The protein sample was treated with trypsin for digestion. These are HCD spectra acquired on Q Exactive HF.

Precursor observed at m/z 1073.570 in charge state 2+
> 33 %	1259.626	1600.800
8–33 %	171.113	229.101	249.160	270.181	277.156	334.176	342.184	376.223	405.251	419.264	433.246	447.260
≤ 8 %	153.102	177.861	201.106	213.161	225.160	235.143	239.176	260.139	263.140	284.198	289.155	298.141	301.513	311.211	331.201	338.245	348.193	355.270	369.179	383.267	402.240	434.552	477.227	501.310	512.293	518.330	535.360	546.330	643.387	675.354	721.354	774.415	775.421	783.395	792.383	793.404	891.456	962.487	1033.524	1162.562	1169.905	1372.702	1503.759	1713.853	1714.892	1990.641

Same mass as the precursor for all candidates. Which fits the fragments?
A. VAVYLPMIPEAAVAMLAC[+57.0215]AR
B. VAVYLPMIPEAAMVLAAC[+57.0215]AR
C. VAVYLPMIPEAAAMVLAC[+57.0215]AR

Chosen: A (VAVYLPMIPEAAVAMLAC[+57.0215]AR). Matched fragment ions of the b and y series: 18 for A, 16 for B and 16 for C.

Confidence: 99%
Annotated peaks:
477.227: y(4)
721.354: y(6)
792.383: y(7)
891.456: y(8)
962.487: y(9)
1033.524: y(10)
1162.562: y(11)
1259.626: y(12)
1372.702: y(13)
1503.759: y(14)
1600.800: y(15)
1713.853: y(16)
171.113: b(2)
270.181: b(3)
433.246: b(4)
546.330: b(5)
643.387: b(6)
774.415: b(7)
153.102: b(2)-H2O
405.251: a(4)
518.330: a(5)
201.106: int PM-CO
229.101: int PM
235.143: int VY-CO
249.160: int YL-CO
263.140: int VY
277.156: int YL
298.141: int PEA
334.176: int AVY
342.184: int LPM
369.179: int PEAA
376.223: int VYL
447.260: int AVYL